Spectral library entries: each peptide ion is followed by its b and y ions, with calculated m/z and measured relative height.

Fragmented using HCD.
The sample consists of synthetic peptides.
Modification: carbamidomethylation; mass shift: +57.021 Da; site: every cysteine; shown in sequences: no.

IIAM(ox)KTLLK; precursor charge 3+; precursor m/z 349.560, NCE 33
147.113	100	y1
187.144	9	y3 2+
260.197	31	y2
373.281	10	y3
375.233	16	y6 2+
410.752	19	y7 2+
474.329	32	y4
602.424	36	y5
674.391	10	b6
749.459	8	y6
820.496	16	y7

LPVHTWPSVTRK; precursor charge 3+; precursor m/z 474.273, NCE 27
147.113	3	y1
211.144	10	b2
252.169	3	y4 2+
303.214	1	y2
310.213	2	b3
344.211	100	y6 2+
367.703	17	b6 2+
404.262	20	y3
416.229	2	b7 2+
437.251	17	y7 2+
447.271	4	b4
459.745	2	b8 2+
487.775	4	y8 2+
503.330	24	y4
548.319	13	b5
556.304	36	y9 2+
590.362	46	y5
605.838	25	y10 2+
637.854	2	b11 2+
654.365	100	y11 2+
687.415	96	y6
734.398	18	b6
873.494	9	y7
918.483	2	b8
974.542	10	y8
1111.601	1	y9

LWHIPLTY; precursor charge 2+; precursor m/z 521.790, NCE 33
182.081	61	y1
283.129	38	y2
300.171	3	b2
324.187	7	b5 2+
431.253	2	b7 2+
437.230	100	b3
493.266	5	y4
550.314	44	b4
606.350	3	y5
647.366	15	b5
760.450	16	b6
861.498	6	b7